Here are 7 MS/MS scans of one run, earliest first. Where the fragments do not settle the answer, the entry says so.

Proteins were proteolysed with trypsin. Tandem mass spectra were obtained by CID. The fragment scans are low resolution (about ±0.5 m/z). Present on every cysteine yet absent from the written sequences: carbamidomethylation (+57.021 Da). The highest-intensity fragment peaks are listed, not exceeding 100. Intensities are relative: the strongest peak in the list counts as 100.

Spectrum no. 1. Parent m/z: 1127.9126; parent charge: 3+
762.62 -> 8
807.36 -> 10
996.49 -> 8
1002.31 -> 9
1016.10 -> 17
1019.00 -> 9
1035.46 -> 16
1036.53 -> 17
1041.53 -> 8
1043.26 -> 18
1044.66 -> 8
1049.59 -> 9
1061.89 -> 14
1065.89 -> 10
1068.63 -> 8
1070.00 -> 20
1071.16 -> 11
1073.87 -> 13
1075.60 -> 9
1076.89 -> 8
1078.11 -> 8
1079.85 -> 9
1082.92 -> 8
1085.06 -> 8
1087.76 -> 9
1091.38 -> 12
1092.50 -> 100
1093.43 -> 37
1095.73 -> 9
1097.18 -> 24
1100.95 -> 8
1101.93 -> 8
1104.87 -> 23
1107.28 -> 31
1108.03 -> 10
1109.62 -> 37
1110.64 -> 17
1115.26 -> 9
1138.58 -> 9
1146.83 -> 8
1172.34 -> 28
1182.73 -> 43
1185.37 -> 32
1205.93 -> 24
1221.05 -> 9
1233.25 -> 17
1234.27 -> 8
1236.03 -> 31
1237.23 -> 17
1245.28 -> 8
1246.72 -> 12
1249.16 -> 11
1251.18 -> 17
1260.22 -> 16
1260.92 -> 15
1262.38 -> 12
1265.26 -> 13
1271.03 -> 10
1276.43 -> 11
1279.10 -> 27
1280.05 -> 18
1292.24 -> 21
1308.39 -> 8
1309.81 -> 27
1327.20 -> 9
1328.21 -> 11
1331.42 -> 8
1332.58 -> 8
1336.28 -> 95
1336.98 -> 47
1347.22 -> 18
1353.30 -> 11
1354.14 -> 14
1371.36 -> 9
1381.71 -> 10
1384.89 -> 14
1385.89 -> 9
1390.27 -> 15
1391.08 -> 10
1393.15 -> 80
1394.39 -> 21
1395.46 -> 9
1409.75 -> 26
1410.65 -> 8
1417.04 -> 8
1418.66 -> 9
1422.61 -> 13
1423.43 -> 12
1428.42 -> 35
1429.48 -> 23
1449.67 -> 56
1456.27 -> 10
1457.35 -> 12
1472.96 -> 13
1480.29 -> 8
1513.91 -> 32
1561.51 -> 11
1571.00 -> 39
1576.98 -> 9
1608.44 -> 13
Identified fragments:
1107.28 → y18(2+)
1185.37 → y20(2+) +GV
1236.03 → y21(2+) +T
1279.10 → y22(2+) +S
1336.28 → y23(2+) +N
1393.15 → y24(2+) +L
1449.67 → y25(2+) +I
1513.91 → y26(2+) +E
1085.06 → y28(3+) +IL
1561.51 → b27(2+) or y27-H2O(2+)
Likeliest peptide: QILEILNSTGVEYETFDILEDEEVRQGLK selected as M+1
P(correct): 55%
Also possible: QILEILN(deam)STGVEYETFDILEDEEVRQGLK 5%; something unlisted 40%

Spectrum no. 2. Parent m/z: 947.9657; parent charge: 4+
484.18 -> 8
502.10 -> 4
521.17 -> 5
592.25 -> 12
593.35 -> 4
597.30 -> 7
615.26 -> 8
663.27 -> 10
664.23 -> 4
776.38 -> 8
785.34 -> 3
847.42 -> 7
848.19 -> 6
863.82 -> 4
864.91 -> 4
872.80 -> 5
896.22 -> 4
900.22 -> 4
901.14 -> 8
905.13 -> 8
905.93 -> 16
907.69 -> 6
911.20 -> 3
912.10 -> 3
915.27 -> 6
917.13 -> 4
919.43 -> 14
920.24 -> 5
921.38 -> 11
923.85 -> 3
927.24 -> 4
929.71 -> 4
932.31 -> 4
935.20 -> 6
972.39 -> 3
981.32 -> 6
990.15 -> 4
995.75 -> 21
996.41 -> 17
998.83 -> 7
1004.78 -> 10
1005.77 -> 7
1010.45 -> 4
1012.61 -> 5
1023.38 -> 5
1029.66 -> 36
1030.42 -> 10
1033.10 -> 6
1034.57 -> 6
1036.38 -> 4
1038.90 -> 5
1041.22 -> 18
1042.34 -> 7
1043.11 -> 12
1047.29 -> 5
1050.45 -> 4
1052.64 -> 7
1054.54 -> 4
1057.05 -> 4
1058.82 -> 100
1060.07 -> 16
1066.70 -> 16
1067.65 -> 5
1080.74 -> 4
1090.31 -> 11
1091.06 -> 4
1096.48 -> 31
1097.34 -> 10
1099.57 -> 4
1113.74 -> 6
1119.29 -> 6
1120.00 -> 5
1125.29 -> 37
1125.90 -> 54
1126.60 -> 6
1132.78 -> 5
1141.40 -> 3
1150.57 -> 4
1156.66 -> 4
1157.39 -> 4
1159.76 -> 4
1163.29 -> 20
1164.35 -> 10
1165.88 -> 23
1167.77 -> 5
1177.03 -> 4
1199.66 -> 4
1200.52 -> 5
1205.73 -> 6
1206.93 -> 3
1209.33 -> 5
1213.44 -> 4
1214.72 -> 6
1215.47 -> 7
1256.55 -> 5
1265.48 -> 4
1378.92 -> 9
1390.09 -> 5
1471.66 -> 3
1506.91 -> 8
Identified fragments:
521.17 → y4
592.25 → y5 +A
663.27 → y6 +A
776.38 → y7 +I
847.42 → y8 +A
1010.45 → y9 +Y
919.43 → y23(3+)
1029.66 → y26(3+) +TDD
1096.48 → y28(3+) +LS
1125.29 → y29(3+) +S
1163.29 → y30(3+) +I
615.26 → b6
1506.91 → b26(2+)
1165.88 → b31(3+)
593.35 → y5 iso1
664.23 → y6 iso1
Likeliest peptide: GLMISLSTDDPMQFHFTKEPLMEEYAIAAQVFK selected as M+1
P(correct): 70%
Also possible: GLMISLSTDDPMQ(deam)FHFTKEPLMEEYAIAAQVFK 15%; something unlisted 15%

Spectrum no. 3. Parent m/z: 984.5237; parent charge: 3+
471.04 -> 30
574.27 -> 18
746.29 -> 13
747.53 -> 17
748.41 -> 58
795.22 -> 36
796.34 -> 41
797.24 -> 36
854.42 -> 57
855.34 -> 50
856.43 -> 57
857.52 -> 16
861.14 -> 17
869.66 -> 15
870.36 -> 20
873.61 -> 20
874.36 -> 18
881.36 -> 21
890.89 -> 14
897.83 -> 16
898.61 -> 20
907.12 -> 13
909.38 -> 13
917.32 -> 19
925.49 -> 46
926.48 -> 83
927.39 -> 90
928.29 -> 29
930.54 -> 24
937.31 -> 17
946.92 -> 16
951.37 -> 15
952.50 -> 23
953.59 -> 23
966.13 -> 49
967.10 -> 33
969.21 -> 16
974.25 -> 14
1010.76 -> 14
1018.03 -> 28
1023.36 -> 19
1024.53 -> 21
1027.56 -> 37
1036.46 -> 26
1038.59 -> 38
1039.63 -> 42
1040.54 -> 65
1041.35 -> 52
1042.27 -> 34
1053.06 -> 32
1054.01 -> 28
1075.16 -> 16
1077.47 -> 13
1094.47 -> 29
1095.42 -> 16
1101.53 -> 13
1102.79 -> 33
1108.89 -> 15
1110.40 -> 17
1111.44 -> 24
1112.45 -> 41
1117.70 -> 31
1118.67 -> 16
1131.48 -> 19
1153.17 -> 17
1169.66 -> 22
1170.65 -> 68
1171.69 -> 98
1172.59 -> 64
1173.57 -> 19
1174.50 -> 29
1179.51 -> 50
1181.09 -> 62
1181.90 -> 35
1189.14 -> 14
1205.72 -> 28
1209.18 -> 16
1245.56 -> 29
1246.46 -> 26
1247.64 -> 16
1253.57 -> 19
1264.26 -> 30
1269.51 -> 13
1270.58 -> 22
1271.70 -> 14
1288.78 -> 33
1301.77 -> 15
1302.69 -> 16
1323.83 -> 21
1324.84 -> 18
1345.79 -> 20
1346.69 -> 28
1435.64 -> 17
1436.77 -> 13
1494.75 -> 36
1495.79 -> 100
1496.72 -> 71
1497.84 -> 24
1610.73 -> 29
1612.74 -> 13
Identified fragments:
1094.47 → y9
747.53 → y13(2+)
861.14 → y15(2+) +QV
974.25 → y17(2+) +IL
1018.03 → y18(2+) +S
1053.06 → y19(2+) +A
1181.09 → y21(2+) +QQ
1245.56 → y22(2+) +E
1345.79 → y24(2+) +SL
746.29 → y6-H2O
917.32 → b8 or y16(2+)
1095.42 → y9 iso1
Likeliest peptide: LFSLEQQASILQVLNTASDKELEAFR selected as M+1
P(correct): 60%
Also possible: something unlisted 40%

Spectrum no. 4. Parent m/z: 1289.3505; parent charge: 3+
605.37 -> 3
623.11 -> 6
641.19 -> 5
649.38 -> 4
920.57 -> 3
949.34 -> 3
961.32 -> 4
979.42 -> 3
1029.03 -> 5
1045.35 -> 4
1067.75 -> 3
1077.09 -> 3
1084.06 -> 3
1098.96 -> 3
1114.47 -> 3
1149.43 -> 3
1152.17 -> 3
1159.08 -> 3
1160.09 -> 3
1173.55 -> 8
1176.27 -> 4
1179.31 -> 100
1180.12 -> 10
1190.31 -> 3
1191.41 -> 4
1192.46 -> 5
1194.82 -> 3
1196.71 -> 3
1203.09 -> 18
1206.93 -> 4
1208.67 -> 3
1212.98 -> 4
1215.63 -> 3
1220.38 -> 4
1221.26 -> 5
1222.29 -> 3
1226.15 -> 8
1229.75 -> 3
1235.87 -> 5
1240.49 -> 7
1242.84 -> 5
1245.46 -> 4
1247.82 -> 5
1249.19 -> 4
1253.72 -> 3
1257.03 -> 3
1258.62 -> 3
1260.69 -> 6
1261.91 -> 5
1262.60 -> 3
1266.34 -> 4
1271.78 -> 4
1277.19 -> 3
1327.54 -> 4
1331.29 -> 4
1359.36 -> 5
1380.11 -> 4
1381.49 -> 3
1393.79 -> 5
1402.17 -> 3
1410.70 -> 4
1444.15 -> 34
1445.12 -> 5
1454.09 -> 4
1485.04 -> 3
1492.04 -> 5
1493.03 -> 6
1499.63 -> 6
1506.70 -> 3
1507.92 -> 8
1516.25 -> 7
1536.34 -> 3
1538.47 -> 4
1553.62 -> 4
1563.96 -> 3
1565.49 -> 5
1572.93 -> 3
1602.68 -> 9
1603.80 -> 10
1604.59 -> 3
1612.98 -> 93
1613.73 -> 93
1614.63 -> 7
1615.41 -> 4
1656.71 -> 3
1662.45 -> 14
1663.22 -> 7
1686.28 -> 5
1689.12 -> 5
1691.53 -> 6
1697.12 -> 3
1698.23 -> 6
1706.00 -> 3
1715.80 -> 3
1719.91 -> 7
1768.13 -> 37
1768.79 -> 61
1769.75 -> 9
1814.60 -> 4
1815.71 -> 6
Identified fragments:
949.34 → y8
1602.68 → y15
1331.29 → y24(2+)
1444.15 → y26(2+) +PQ
1507.92 → y27(2+) +Q
1612.98 → y29(2+) +PL
1768.13 → y33(2+)
1179.31 → y33(3+)
1203.09 → y34(3+) +A
641.19 → b8
979.42 → b11 +PLQ
1603.80 → y15 iso1
Likeliest peptide: TSAAPGGVPLQPQDLEFTKLPN(deam)GLVIASLENYAPLSR selected as M+1
P(correct): 80%
Also possible: something unlisted 20%

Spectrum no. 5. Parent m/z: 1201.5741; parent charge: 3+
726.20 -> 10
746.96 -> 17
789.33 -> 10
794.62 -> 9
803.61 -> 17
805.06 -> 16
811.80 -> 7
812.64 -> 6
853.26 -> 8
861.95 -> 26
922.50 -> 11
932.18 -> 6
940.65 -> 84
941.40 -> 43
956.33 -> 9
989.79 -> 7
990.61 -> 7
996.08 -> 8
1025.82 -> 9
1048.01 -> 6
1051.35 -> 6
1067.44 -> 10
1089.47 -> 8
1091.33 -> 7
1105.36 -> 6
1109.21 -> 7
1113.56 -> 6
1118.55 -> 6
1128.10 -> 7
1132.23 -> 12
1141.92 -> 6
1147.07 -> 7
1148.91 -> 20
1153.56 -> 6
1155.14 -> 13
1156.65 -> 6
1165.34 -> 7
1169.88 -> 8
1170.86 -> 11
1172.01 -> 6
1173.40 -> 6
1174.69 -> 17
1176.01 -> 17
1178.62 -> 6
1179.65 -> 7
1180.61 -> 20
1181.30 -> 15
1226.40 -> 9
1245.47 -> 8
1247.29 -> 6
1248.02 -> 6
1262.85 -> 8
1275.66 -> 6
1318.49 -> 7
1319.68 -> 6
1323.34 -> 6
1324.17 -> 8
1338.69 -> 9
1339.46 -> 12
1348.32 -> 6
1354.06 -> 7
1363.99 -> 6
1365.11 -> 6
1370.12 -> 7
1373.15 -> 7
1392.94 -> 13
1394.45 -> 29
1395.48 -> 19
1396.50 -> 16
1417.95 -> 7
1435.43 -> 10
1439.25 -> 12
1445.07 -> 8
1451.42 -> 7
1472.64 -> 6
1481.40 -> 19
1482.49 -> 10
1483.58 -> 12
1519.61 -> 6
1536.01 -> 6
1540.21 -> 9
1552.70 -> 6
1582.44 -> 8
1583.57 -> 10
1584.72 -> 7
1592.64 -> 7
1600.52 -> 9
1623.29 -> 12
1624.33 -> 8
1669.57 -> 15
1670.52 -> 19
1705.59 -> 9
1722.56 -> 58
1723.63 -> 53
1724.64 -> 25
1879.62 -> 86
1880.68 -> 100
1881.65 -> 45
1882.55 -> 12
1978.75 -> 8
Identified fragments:
1394.45 → y11
1481.40 → y12 +S
1582.44 → y13 +T
1669.57 → y14 +S
1879.62 → y16 +PI
940.65 → y16(2+)
1978.75 → y17 +V
989.79 → y17(2+)
1025.82 → y18(2+) +A
1132.23 → y20(2+) +LT
1109.21 → b9
1451.42 → b12 +NDL
726.20 → b12(2+)
1722.56 → b15 +TAV
861.95 → b15(2+)
1339.46 → b24(2+)
1091.33 → b9-H2O
1395.48 → y11 iso1
1482.49 → y12 iso1
1670.52 → y14 iso1
1723.63 → b15 iso1
1880.68 → y16 iso1
Likeliest peptide: EGREFDYVINDLTAVPISTSPEEDSTWDFLR selected as M+1
P(correct): 80%
Also possible: EGREFDYVIN(deam)DLTAVPISTSPEEDSTWDFLR 10%

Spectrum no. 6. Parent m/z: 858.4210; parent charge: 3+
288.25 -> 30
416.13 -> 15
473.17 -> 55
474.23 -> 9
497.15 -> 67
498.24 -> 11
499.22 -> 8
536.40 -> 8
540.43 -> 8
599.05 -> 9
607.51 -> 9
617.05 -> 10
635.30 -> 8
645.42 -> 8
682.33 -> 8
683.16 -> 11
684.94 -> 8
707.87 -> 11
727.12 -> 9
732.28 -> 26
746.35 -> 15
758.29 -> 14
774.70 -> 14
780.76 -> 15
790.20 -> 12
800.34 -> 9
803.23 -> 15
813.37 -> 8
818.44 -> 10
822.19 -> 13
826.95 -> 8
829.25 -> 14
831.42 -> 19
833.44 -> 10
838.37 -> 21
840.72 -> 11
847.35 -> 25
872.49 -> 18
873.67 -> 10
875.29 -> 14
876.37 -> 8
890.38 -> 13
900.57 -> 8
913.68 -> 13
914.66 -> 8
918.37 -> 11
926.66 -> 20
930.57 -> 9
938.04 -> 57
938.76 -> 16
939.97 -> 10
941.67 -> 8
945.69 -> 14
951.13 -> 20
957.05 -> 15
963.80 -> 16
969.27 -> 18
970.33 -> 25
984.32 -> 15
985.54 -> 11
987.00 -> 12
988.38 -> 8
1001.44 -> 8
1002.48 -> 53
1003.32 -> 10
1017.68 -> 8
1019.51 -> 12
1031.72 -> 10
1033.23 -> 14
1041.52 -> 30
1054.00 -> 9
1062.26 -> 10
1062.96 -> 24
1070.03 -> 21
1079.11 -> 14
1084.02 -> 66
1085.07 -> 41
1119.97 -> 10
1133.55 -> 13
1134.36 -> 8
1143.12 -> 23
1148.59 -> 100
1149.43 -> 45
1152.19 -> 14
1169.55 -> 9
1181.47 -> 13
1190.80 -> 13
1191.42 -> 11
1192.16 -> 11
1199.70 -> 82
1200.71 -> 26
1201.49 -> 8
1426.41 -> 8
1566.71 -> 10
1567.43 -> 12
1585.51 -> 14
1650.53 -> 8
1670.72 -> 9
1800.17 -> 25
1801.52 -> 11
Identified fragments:
288.25 → y2 +IR
416.13 → y3 +Q
473.17 → y4 +G
746.35 → y6 +CL
875.29 → y7 +E
988.38 → y8 +L
1062.96 → y19(2+)
1169.55 → y21(2+) +TI
536.40 → b5
635.30 → b6 +V
1079.11 → b20(2+)
1143.12 → b21(2+) +Q
1199.70 → b22(2+) +I
890.38 → b9-H2O
1041.52 → b19-H2O(2+)
1070.03 → b20-H2O(2+)
1190.80 → b22-H2O(2+)
474.23 → y4 iso1
876.37 → y7 iso1
Likeliest peptide: AYTISVSSVEDTMSLLECLGQIR selected as M+1
P(correct): 70%
Also possible: something unlisted 30%

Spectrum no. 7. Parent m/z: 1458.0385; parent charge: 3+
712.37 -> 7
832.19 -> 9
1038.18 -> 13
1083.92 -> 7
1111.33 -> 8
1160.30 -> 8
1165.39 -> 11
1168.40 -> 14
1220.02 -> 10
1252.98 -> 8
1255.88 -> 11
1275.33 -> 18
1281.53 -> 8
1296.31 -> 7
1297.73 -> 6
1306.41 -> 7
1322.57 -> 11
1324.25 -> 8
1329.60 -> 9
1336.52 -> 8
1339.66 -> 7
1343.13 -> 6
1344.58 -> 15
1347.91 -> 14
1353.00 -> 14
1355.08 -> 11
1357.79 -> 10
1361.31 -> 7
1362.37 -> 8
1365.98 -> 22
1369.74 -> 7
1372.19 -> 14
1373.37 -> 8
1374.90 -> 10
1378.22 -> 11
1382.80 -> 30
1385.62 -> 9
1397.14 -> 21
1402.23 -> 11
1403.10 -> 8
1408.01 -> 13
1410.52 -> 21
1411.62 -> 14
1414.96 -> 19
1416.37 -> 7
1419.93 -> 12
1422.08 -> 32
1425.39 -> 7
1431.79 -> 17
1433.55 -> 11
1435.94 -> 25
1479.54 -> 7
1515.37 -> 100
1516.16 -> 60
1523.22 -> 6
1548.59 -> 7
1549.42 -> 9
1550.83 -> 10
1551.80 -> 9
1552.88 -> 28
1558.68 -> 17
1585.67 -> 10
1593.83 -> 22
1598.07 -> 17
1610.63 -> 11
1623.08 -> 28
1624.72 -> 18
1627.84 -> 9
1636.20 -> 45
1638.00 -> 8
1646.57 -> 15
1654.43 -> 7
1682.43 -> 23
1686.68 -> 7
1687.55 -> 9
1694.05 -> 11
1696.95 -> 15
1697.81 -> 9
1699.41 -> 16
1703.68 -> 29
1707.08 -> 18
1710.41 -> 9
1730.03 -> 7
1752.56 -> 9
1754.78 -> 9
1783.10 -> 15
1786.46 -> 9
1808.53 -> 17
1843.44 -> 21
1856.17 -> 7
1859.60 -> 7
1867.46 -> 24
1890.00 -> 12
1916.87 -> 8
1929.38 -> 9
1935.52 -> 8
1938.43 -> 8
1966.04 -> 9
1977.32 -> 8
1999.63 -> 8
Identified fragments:
1038.18 → y19(2+)
1353.00 → y25(2+)
1410.52 → y26(2+) +D
1515.37 → y28(2+) +PI
1550.83 → y29(2+) +A
1623.08 → y31(2+) +GS
1687.55 → y32(2+) +E
1552.88 → b14
1329.60 → y12-H2O
712.37 → a6
1168.40 → y21(2+) or y33(3+)
Likeliest peptide: VTVNYYEEEGSAPIDQAGLFLTAIEISLDVDADRDGEVEK selected as M+1
P(correct): 55%
Also possible: VTVN(deam)YYEEEGSAPIDQAGLFLTAIEISLDVDADRDGEVEK 20%; something unlisted 25%
Deamidation and a 13C precursor both add about 1 Da.